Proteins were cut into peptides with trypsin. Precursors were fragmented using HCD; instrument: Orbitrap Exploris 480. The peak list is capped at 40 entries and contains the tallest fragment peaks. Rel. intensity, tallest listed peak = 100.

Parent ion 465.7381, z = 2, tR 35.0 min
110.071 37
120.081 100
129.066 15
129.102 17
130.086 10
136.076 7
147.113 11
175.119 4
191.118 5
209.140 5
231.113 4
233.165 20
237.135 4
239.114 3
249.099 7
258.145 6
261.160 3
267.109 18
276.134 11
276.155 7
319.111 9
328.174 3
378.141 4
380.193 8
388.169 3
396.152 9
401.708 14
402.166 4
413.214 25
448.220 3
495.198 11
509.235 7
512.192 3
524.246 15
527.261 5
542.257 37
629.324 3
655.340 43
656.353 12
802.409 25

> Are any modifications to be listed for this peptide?
None.

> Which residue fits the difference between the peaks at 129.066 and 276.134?
Subtraction gives 147.068, which matches the residue mass of phenylalanine (F) (147.068).

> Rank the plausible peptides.
  GAFIEHEK (99%)

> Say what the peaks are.
147.113 is y1, 276.155 is y2, 413.214 is y3, 542.257 is y4, 655.340 is y5, 328.174 is y5++, 802.409 is y6, 401.708 is y6++, 129.066 is b2, 276.134 is b3, 129.102 is y1-H2O, 130.086 is y1-NH3, 258.145 is y2-H2O, 524.246 is y4-H2O, 233.165 is int FI-CO, 239.114 is int EH-CO, 249.099 is int EH-H2O, 261.160 is int FI, 267.109 is int EH, 378.141 is int EHE-H2O, 380.193 is int IEH, 396.152 is int EHE, 509.235 is int IEHE, 527.261 is int FIEH, 110.071 is imm H, 120.081 is imm F